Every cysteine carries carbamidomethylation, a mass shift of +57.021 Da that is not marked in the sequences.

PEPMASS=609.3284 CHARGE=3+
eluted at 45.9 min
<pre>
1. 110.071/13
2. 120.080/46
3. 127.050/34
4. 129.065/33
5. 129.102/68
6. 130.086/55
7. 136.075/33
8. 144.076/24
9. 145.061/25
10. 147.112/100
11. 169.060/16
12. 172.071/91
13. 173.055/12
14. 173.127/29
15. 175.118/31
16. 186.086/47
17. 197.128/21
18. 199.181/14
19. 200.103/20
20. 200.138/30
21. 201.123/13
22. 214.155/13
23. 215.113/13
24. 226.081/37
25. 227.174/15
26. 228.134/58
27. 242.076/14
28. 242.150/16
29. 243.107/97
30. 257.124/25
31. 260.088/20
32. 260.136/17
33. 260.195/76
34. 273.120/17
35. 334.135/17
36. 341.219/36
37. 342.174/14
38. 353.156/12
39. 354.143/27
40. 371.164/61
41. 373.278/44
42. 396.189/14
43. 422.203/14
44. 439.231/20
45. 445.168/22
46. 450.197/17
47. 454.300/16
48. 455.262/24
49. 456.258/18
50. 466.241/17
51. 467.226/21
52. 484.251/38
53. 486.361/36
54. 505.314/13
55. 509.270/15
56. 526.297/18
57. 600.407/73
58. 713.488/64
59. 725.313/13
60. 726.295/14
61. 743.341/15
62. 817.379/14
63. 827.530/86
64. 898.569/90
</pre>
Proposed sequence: NGAQLN[+0.9840]GSGQANLNLLLK [0.90]
Modifications: deamidation on N6 | Elemental formula: C77H132N24O27 | Matched intensity: 81% | Bonds covered: 12 of 17 | Precursor neutral mass: 1824.963 Da | Order taken from the database: N1-G2, N6-Q10
Peak annotations:
- 127.050: int GS-H2O
- 129.065: int GA
- 129.102: y1-H2O
- 130.086: y1-NH3
- 144.076: a2
- 145.061: int GS
- 147.112: y1
- 172.071: b2
- 173.055: int N[+0.9840]G
- 186.086: int GQ
- 199.181: int LL-CO
- 200.103: int AQ
- 200.138: int NL-CO
- 214.155: int QL-CO
- 215.113: a3
- 226.081: b3-NH3
- 227.174: int LL
- 228.134: int NL
- 242.076: int N[+0.9840]GS-H2O
- 242.150: int QL
- 243.107: b3
- 257.124: int GAQ
- 260.088: int N[+0.9840]GS
- 260.195: y2
- 273.120: int SGQ
- 341.219: int LNL
- 342.174: int NLN
- 353.156: b4-H2O
- 354.143: b4-NH3
- 371.164: b4
- 373.278: y3
- 454.300: int LNLL
- 455.262: int NLNL
- 456.258: a5
- 466.241: b5-H2O
- 467.226: b5-NH3
- 484.251: b5
- 486.361: y4
- 600.407: y5
- 713.488: y6
- 725.313: b8-H2O
- 726.295: b8-NH3
- 827.530: y7
- 898.569: y8

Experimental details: The proteins had been digested by trypsin. Mass spectrometer: Orbitrap Exploris 480. Fragmentation method: HCD.